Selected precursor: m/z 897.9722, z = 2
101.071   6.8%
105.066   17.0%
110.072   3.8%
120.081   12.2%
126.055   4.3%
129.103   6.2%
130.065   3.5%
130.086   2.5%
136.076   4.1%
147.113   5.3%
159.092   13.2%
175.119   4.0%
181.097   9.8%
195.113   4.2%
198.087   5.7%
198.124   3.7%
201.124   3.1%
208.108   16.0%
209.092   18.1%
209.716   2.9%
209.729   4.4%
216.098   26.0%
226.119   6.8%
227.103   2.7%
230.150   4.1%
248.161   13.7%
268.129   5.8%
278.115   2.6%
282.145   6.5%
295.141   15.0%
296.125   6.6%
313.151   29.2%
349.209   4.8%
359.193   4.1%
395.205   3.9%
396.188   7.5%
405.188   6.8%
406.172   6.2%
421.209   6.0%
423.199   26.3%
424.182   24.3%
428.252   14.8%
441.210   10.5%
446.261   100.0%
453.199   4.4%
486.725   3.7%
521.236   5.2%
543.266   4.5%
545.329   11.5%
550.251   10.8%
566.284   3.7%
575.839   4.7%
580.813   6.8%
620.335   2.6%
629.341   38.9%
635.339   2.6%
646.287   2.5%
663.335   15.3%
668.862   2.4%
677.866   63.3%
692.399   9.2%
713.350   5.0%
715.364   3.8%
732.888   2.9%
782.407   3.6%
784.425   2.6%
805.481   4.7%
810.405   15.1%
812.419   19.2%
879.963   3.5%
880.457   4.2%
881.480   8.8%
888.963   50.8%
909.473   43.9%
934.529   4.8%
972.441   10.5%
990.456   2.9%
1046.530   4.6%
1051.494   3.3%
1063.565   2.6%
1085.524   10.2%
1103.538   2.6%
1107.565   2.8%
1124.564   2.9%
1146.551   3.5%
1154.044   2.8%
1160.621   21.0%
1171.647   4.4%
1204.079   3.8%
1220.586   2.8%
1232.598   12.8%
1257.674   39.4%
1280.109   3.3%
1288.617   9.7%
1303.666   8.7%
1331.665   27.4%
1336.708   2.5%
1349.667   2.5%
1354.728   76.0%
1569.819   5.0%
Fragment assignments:
446.261	y4
1354.728	y12
677.866	y12^2
888.963	parent-18^2
1257.674	y11
629.341	y11^2
313.151	b3
1331.665	b12-18
423.199	b4-18
216.098	internal SQ
424.182	b4-17
1160.621	y10
209.092	b2-17
208.108	b2-18
663.335	internal PPPQ(deam)EI
295.141	b3-18
428.252	y4-18
248.161	y2
1232.598	b11-18
120.081	immonium F
545.329	y5
550.251	internal PPPQ(deam)E
972.441	b9-18
441.210	b4
1085.524	b10-18
692.399	y6
580.813	y10^2
226.119	b2
101.071	a1
296.125	b3-17
129.103	y1-18
421.209	internal PPPQ(deam)
198.087	internal SQ-18
147.113	y1
521.236	b5-17
713.350	internal PPQ(deam)EIF
1569.819	y14
349.209	y3
934.529	y8
805.481	y7
453.199	internal PPQ(deam)E
195.113	internal PP
230.150	y2-18
715.364	internal PQ(deam)EIFV
198.124	a2
566.284	internal PPQ(deam)EI
732.888	y13-18^2
990.456	b9
227.103	internal PQ(deam)
620.335	y11-18^2
1103.538	b10
1063.565	y9
130.086	y1-17
1336.708	y12-18
1349.667	b12
668.862	y12-18^2
Peptide call: QPSQPPPQ(deam)EIFVPTTK (prob. 99%)
Error: +5.5 ppm
Source protein: Small proline-rich protein 3 (SPRR3, Q9UBC9)
Residues: 23-38
Order not shown by the fragments: Q1-P2

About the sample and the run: organism=Homo sapiens. The sample: material: stimulated saliva; extract: LysC and trypsin digest; method: nano-LC C18 reversed phase, Q Exactive HF, top12 DDA HCD. The proteins were cleaved with trypsin. The data were collected using HCD fragmentation.